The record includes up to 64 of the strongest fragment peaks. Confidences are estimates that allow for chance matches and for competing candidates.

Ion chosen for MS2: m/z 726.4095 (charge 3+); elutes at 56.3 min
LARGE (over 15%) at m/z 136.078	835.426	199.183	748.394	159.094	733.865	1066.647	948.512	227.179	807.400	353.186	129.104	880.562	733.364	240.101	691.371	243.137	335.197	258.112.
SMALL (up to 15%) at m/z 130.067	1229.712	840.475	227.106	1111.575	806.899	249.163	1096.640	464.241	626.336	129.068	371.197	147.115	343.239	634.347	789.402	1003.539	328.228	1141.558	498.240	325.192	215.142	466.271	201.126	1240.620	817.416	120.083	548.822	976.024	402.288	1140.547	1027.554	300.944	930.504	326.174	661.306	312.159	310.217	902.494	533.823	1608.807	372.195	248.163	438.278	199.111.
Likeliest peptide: IITLKPDVWYLSGGGLESTK (99%)
Modifications: none | Theoretical neutral mass: 2176.1780 Da | Share of listed intensity explained: 66% | Protein: Iron ABC transporter substrate-binding protein (CKN69_11955, A0A7Z8CYP6) | Location: 287-306 | Species: Carnobacterium divergens | Measured neutral mass: 2176.207 Da | Stretches of unproven order: L4-K5, P6-V8, G15-L16
Ion assignments: 147.115 y1, 248.163 y2, 335.197 y3, 464.241 y4, 634.347 y6, 691.371 y7, 748.394 y8, 835.426 y9, 948.512 y10, 1111.575 y11, 1608.807 y15, 976.024 y18++, 227.179 b2, 328.228 b3, 880.562 b8, 1066.647 b9, 533.823 b9++, 1229.712 b10, 129.104 y1-H2O, 159.094 y3-H2O++, 817.416 y9-H2O, 930.504 y10-H2O, 310.217 b3-H2O, 199.183 a2, 201.126 int(LS), 215.142 int(IT), 243.137 int(LE), 312.159 int(PDV), 343.239 int(TLK), 498.240 int(PDVW), 661.306 int(PDVWY), 136.078 imm(Y)

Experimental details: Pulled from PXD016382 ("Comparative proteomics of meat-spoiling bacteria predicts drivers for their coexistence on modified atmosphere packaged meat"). Experimental condition: material: bacterial cells; medium: meat simulation medium; time: exponential growth phase. Proteolysis was carried out with trypsin. Spectra from Q Exactive HF-X, fragmentation method HCD.